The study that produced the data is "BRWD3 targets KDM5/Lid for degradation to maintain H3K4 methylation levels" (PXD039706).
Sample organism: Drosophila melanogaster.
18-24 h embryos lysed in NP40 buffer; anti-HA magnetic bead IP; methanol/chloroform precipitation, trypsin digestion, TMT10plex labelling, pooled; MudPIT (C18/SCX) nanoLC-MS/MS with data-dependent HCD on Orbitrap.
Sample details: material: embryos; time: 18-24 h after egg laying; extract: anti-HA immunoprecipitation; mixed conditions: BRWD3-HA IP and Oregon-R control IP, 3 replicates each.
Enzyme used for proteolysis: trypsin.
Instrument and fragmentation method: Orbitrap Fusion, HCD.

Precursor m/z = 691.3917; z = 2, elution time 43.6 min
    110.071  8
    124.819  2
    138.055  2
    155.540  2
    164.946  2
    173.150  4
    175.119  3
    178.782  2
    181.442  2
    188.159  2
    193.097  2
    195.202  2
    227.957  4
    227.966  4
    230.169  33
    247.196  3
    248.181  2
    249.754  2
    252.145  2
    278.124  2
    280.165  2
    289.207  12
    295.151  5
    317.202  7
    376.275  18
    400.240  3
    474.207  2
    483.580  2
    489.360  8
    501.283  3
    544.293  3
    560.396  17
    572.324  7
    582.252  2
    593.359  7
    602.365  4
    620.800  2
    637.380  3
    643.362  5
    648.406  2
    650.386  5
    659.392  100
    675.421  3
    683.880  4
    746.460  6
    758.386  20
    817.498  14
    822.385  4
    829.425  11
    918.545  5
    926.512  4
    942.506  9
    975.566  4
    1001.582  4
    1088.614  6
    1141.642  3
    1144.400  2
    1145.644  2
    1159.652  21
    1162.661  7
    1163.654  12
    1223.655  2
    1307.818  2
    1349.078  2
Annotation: 230.17 -> tag ion, 289.21 -> a1, 317.20 -> b1, 376.28 -> y1, 400.24 -> b2-CH4SO, 489.36 -> y2, 501.28 -> b3-CH4SO, 560.40 -> y3, 572.32 -> b4-CH4SO, 643.36 -> b5-CH4SO, 659.39 -> prec-CH4SO++, 675.42 -> y4, 746.46 -> y5, 758.39 -> b6-CH4SO, 817.50 -> y6, 822.39 -> b6, 829.43 -> b7-CH4SO, 918.55 -> y7, 942.51 -> b8-CH4SO, 1001.58 -> y8-CH4SO
Candidate: [+229.1629]-SM[+15.9949]TAADAIK[+229.1629]
ID confidence: 99%
Elemental formula: C53[13C]8H106N12[15N]2O19S; Calculated mass: 1380.7688 Da; Error: +0.0 ppm; Bond coverage: 8 of 8; Protein match: E1 ubiquitin-activating enzyme (Uba1, Q8T0L3); Neutral mass: 1380.769 Da; Order taken from the database: none